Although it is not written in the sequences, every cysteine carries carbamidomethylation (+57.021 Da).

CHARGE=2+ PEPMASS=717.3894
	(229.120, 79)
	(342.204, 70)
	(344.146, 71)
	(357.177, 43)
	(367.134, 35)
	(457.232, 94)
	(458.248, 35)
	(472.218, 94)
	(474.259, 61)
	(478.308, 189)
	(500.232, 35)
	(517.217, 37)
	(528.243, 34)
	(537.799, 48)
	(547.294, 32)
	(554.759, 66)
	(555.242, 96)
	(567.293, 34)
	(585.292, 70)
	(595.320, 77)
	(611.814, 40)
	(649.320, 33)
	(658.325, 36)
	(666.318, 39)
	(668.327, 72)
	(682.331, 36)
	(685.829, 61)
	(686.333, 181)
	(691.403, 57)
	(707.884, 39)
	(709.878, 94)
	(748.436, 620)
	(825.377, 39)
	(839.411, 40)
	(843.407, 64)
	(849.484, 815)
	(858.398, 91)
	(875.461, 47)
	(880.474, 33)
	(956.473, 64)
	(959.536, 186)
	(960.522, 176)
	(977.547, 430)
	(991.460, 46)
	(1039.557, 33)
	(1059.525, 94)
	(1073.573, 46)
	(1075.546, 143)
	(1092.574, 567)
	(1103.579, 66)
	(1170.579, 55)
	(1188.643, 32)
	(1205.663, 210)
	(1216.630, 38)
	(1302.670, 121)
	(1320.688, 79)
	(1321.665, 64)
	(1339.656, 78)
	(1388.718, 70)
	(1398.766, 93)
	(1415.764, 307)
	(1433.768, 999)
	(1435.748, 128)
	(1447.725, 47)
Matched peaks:
478.308 y4
748.436 y7 +GNV
849.484 y8 +T
977.547 y9 +Q
1092.574 y10 +D
1205.663 y11 +L
1320.688 y12 +D
229.120 b2 +ID
342.204 b3 +L
457.232 b4 +D
585.292 b5 +Q
686.333 b6 +T
956.473 b9 +GNV
1216.630 b11 +FI
959.536 y9-H2O
960.522 y9-NH3
1075.546 y10-NH3
1188.643 y11-NH3
1302.670 y12-H2O
668.327 b6-H2O
1433.768 p
344.146 internal DLD
357.177 internal LDQ
Candidate sequences:
- IDLDQTGNVFIAK (near certain)
Chemical formula: C64H104N16O21
Theoretical neutral mass: 1432.7562 Da
Explained intensity: 68%
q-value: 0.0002
Observed mass: 1432.764 Da

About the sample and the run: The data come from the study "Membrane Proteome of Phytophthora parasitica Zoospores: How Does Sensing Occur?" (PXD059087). Organism(s): Phytophthora nicotianae. Sample conditions: material: zoospore flagella membrane fraction; time: zoospore stage; medium: V8 liquid medium, then 2% water agar for 7 days, zoospores released in water; extract: membrane-enriched (Mem-PER), SDS-PAGE gel band in-gel tryptic digest. Digestion enzyme: trypsin. Spectrometer: timsTOF Pro.